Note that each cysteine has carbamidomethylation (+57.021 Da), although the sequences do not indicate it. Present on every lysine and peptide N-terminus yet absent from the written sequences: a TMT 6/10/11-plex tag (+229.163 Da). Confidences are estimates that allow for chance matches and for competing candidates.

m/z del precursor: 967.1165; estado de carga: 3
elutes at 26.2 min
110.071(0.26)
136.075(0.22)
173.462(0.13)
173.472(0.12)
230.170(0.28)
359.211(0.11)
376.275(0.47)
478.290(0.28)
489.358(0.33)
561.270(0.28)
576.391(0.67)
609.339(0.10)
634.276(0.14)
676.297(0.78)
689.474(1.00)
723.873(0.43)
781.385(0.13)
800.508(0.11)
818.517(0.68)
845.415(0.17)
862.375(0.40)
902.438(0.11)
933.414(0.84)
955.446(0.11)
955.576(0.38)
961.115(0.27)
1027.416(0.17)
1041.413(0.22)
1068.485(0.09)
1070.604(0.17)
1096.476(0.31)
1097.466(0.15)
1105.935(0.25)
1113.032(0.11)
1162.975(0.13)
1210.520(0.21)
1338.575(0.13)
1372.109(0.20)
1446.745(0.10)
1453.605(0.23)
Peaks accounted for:
376.275	y1 +K
489.358	y2 +L
576.391	y3 +S
689.474	y4 +L
818.517	y5 +E
955.576	y6 +H
478.290	y6++
1070.604	y7 +D
609.339	y8++ +F
1446.745	y11 +GGD
723.873	y11++
781.385	y12++ +D
845.415	y14++ +GA
902.438	y15++ +N
359.211	b1 +E
561.270	b3 +SD
676.297	b4 +D
862.375	b5 +W
933.414	b6 +A
1096.476	b7 +Y
1210.520	b8 +N
1338.575	b10 +GA
1453.605	b11 +D
1041.413	b17++
1105.935	b18++ +E
800.508	y5-H2O
1068.485	a7
961.115	precursor-H2O+++
110.071	H immonium
136.075	Y immonium
230.170	tag ion
Peptide candidates:
#1 ESDDWAYNGADGGDFDHELSLK, probability 0.99
Precursor mass error: -2.5 ppm
Cleavages seen: 17 of 21
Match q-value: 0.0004
Protein's organism: Chaetomium thermophilum
Measured neutral mass: 2898.328 Da

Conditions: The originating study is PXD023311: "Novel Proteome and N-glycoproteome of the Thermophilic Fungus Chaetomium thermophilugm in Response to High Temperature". The specimen is from Thermochaetoides thermophila. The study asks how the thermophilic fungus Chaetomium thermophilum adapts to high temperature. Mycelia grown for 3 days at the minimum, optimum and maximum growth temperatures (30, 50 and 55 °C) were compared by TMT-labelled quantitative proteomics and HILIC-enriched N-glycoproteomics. The proteins underwent trypsin digestion. Fragmentation by HCD; spectra measured on Q Exactive Plus.